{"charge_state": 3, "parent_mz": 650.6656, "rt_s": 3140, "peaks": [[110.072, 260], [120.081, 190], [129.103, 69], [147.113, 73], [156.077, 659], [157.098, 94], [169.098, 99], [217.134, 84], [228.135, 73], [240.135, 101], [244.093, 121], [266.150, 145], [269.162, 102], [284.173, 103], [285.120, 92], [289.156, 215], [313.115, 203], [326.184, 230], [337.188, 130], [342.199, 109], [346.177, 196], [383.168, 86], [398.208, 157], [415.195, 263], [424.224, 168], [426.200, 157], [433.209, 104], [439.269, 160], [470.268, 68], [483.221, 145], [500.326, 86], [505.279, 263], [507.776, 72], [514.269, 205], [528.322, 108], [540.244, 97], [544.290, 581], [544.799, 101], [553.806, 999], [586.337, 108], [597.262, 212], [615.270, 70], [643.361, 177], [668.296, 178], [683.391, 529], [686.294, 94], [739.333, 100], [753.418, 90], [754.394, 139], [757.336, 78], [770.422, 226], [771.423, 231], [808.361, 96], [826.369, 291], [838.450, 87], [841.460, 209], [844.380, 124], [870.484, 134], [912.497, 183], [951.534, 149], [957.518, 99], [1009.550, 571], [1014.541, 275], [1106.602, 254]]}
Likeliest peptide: ESGGLGGGAASPPAASPFLGLH, almost certain
Mods: none; Elemental formula: C86H132N24O28; Monoisotopic mass: 1948.9643 Da; Mass error: +5.5 ppm; Share of listed intensity explained: 64%; Protein's organism: Homo sapiens; Stretches of unproven order: E1-G8, A9-S11
Ion assignments: 110.072 -> imm H, 120.081 -> imm F, 156.077 -> y_1+, 169.098 -> internal-PA, 228.135 -> internal-GGL, 240.135 -> internal-PAA, 266.150 -> internal-PPA, 269.162 -> y_2+, 313.115 -> b_4-H2O+, 326.184 -> y_3+, 337.188 -> internal-PPAA, 342.199 -> y_6++, 424.224 -> internal-PPAAS, 426.200 -> b_5-H2O+, 439.269 -> y_4+, 483.221 -> b_6-H2O+, 505.279 -> y_10++, 528.322 -> internal-PFLGL, 540.244 -> b_7-H2O+, 544.799 -> y_11-H2O++, 553.806 -> y_11++, 586.337 -> y_5+, 597.262 -> b_8-H2O+, 615.270 -> b_8+, 668.296 -> b_9-H2O+, 683.391 -> y_6+, 739.333 -> b_10-H2O+, 770.422 -> y_7+, 826.369 -> b_11-H2O+, 841.460 -> y_8+, 844.380 -> b_11+, 912.497 -> y_9+, 1009.550 -> y_10+, 1106.602 -> y_11+

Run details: The sample was sourced from Homo sapiens. The fragments were produced by HCD.